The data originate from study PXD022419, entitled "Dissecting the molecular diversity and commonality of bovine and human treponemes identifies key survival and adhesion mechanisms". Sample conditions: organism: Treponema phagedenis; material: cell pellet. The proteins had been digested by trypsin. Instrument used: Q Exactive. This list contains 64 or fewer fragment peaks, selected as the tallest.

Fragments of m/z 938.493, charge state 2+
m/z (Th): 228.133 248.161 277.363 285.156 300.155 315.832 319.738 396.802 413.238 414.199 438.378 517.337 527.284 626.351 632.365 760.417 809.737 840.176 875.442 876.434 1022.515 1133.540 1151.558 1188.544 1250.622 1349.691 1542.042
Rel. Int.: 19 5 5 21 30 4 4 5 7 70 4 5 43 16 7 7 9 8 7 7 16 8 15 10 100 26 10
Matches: {"[+43.0058]-ALGELVVEFDENGLVTK": "90%"}
Bonds covered: 11 of 16 | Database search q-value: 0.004
Peak identities: b2 (228.133), y2 (248.161), b3 (285.156), int LGE (300.155), int LGEL (413.238), b4 (414.199), y5 (517.337), b5 (527.284), b6 (626.351), y7 (760.417), y8 (875.442), y9 (1022.515), y10-H2O (1133.540), y10 (1151.558), y11 (1250.622), y12 (1349.691)